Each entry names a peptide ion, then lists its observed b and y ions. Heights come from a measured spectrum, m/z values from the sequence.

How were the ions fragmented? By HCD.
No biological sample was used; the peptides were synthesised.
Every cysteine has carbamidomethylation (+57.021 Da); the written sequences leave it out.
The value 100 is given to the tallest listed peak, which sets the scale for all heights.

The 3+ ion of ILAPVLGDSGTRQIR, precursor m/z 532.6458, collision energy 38
175.119|36 [y1]
227.175|67 [b2]
288.203|3 [y2]
298.213|5 [b3]
365.720|2 [y6^2+]
409.236|100 [y7^2+]
416.262|7 [y3]
466.749|5 [y8^2+]
495.260|30 [y9^2+]
551.802|95 [y10^2+]
601.336|50 [y11^2+]
649.862|95 [y12^2+]
685.381|66 [y13^2+]
730.432|1 [y6]
741.923|14 [y14^2+]
817.464|8 [y7]
932.491|1 [y8]
989.512|5 [y9]
1102.596|4 [y10]
1201.665|2 [y11]

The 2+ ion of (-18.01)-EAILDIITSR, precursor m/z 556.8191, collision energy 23
175.119|3 [y1]
262.151|14 [y2]
296.160|26 [b3]
363.199|59 [y3]
409.245|43 [b4]
465.785|7 [y8^2+]
476.283|100 [y4]
524.271|77 [b5]
589.367|53 [y5]
637.356|33 [b6]
704.394|90 [y6]
750.440|7 [b7]
817.478|25 [y7]
851.487|2 [b8]

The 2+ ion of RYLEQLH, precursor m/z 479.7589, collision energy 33
156.077|100 [y1]
269.161|9 [y2]
281.653|1 [b4^2+]
320.172|2 [b2]
433.256|7 [b3]
562.298|29 [b4]
690.357|49 [b5]
803.441|30 [b6]

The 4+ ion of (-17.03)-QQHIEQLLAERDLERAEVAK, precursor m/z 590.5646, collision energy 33
147.113|48 [y1]
218.150|15 [y2]
240.098|15 [b2]
317.218|6 [y3]
337.203|5 [y6^2+]
374.175|2 [b6^2+]
377.157|100 [b3]
396.223|3 [y10^3+]
446.261|1 [y4]
458.267|31 [y8^2+]
462.916|3 [y12^3+]
490.241|31 [b4]
500.611|6 [y13^3+]
515.780|2 [y9^2+]
517.298|3 [y5]
538.305|5 [y14^3+]
580.992|13 [y15^3+]
593.831|2 [y10^2+]
614.987|4 [b15^3+]
619.283|18 [b5]
624.006|55 [y16^3+]
658.352|2 [y11^2+]
661.701|41 [y17^3+]
665.349|10 [b11^2+]
681.680|46 [b17^3+]
693.870|17 [y12^2+]
707.387|30 [y18^3+]
714.703|34 [b18^3+]
722.863|13 [b12^2+]
738.382|72 [b19^3+]
747.342|20 [b6]
750.412|24 [y13^2+]
779.405|2 [b13^2+]
806.954|22 [y14^2+]
860.426|10 [b7]
870.984|14 [y15^2+]
935.505|15 [y16^2+]
973.510|2 [b8]
1022.016|3 [b17^2+]
1071.551|2 [b18^2+]

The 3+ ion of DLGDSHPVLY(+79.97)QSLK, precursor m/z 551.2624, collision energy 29
147.113|4 [y1]
229.118|10 [b2]
260.197|2 [y2]
286.140|1 [b3]
347.229|2 [y3]
475.287|1 [y4]
514.265|6 [y8^2+]
582.794|5 [y9^2+]
626.310|12 [y10^2+]
683.824|5 [y11^2+]
712.334|100 [y12^2+]
718.317|4 [y5]
831.401|6 [y6]
930.470|2 [y7]
1027.522|38 [y8]

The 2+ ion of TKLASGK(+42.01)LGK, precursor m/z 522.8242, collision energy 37
147.113|9 [y1]
204.134|17 [y2]
230.150|51 [b2]
251.155|8 [b5^2+]
317.218|29 [y3]
343.234|28 [b3]
414.271|6 [b4]
472.300|13 [y9^2+]
487.324|7 [y4]
501.303|1 [b5]
544.345|18 [y5]
631.377|43 [y6]
702.414|81 [y7]
728.430|3 [b7]
815.499|100 [y8]
841.514|1 [b8]
898.536|1 [b9]
943.594|1 [y9]

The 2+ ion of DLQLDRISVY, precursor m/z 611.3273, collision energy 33
182.081|77 [y1]
229.118|38 [b2]
281.150|19 [y2]
357.177|26 [b3]
371.198|5 [b6^2+]
470.261|3 [b4]
471.256|4 [b8^2+]
481.266|2 [y4]
497.272|1 [y8^2+]
637.367|18 [y5]
741.389|28 [b6]
752.394|53 [y6]
854.473|14 [b7]
865.478|100 [y7]
941.505|46 [b8]
993.536|54 [y8]
1040.573|29 [b9]